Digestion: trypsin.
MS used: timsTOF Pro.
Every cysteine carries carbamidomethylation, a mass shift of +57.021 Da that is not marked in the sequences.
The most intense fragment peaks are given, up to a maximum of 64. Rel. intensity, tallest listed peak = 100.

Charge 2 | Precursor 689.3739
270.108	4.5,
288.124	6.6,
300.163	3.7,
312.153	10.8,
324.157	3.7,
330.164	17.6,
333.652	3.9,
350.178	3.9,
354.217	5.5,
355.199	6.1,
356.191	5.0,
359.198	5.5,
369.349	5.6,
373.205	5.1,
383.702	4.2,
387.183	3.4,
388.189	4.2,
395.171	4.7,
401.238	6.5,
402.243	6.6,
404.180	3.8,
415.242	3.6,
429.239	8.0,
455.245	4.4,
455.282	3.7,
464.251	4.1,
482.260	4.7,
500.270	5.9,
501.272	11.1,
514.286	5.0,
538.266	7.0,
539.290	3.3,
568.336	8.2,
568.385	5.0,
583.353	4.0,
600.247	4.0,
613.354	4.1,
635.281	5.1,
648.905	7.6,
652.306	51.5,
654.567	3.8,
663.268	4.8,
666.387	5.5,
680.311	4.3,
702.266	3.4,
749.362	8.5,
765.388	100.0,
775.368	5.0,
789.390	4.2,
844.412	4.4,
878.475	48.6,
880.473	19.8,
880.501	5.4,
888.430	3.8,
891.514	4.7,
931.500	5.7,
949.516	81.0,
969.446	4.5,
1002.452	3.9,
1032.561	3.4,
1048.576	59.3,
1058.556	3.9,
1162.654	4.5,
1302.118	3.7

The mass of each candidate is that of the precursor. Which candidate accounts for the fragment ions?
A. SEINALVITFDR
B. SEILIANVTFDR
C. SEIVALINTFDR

C, i.e. SEIVALINTFDR. Compare the matched b and y ions: 3 for A, 3 for B and 10 for C.

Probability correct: 0.99
Peak labels:
* 312.15 = b3-H2O
* 330.16 = b3
* 401.24 = a4
* 429.24 = b4
* 482.26 = b5-H2O
* 500.27 = b5
* 538.27 = y4
* 613.35 = b6
* 635.28 = y5-NH3
* 652.31 = y5
* 765.39 = y6
* 878.48 = y7
* 931.50 = y8-H2O
* 949.52 = y8
* 1048.58 = y9